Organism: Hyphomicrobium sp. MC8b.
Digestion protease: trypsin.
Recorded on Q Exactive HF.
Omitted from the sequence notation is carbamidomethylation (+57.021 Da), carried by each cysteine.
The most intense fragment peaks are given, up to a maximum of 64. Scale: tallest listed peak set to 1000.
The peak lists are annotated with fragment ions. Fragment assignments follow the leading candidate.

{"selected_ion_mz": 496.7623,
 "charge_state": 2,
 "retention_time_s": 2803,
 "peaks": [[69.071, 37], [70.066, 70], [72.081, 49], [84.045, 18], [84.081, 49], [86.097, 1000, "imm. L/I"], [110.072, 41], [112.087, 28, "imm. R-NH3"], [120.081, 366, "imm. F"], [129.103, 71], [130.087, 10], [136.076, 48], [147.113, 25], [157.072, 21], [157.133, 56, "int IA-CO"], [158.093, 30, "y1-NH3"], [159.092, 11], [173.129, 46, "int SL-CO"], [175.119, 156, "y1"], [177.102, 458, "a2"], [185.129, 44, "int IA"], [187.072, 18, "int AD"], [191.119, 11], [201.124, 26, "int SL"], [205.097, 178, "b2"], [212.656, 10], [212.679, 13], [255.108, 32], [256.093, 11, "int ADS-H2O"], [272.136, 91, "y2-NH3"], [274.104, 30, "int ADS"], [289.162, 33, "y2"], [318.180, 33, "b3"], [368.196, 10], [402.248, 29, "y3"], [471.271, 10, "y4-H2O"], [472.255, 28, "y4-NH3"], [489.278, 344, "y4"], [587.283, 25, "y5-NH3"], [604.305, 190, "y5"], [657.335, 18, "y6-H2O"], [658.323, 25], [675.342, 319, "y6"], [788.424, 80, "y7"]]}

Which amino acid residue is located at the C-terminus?
R (arginine).

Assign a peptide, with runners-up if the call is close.
GFIADSLNR - 0.99

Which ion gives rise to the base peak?
For m/z 86.097, the assignment is imm. L/I: the immonium ion of leucine or isoleucine.

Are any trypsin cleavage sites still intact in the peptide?
It has none.